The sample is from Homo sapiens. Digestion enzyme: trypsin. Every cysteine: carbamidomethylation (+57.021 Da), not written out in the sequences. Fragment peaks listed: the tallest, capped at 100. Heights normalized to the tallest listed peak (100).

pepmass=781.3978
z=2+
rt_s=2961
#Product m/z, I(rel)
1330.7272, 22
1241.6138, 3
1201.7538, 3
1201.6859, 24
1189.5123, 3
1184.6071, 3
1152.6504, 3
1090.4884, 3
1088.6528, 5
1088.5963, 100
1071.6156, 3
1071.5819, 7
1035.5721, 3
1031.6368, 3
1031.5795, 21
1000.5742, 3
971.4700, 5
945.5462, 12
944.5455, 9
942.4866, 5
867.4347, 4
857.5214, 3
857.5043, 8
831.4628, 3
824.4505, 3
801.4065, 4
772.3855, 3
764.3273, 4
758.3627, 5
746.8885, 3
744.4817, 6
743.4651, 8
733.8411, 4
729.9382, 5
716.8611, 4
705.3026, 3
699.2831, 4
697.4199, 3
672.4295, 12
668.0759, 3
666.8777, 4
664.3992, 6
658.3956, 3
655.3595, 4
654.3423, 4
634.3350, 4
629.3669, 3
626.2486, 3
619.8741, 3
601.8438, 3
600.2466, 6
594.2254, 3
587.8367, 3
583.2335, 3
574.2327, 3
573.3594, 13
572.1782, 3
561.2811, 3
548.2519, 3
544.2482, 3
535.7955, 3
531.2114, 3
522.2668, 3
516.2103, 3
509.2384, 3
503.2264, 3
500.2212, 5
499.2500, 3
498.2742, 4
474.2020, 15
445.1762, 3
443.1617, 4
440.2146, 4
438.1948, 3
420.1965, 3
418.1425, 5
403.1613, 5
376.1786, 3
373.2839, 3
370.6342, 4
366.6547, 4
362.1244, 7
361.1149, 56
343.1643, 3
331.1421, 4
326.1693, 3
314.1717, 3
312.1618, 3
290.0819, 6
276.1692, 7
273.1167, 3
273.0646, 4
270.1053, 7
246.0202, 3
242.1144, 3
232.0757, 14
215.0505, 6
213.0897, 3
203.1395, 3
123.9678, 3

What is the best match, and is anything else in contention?
ACEIGSSNAVEALIK
Confidence: firm

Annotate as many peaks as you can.
b2 232.08
int CE 290.08
int EAL 314.17
b3 361.11
y3 373.28
b4 474.20
y11-H2O++ 535.80
y5 573.36
b6-H2O 600.25
y6 672.43
y7 743.47
p-H2O++ 772.39
y8 857.50
y9 944.55
y10 1031.58
y11-NH3 1071.58
y11 1088.60
b12 1189.51
y12 1201.69
y13 1330.73